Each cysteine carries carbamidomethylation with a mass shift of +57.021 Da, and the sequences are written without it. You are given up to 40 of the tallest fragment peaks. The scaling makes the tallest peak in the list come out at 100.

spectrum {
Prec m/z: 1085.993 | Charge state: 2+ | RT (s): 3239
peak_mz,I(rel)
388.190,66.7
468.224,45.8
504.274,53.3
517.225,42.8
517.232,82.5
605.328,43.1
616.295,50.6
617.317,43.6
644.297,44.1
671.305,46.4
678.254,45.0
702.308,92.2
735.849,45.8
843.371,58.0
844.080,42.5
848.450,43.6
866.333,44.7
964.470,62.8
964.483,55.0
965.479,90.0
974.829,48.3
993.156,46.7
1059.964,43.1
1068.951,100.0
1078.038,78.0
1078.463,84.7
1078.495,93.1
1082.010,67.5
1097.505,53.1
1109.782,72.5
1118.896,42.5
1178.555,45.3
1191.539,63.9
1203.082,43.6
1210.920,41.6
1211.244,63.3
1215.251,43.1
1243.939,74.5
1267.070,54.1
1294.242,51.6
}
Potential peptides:
1. [-17.0265]-QLYENAQSM[+15.9949]MEELTSGNVK	toss-up
2. [-17.0265]-QLYENAQSMM[+15.9949]EELTSGNVK	long shot
Source protein: Uncharacterized protein (NEF87_004051, A0ABY6HWK5) | Protein positions: 50-68 | Organism: Candidatus Lokiarchaeum
Assigned peaks under the best match: 388.190 is b3, 504.274 is y5, 517.232 is b4, 605.328 is y6, 671.305 is y12^2, 702.308 is b6

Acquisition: This one is from Candidatus Lokiarchaeum ossiferum. Conditions of this sample: material: formaldehyde-crosslinked cell lysate; treatment: anti-Lokiactin antibody pull-down; extract: immunoprecipitation, on-bead digest. Protease used: trypsin. What were the spectra measured on? timsTOF HT.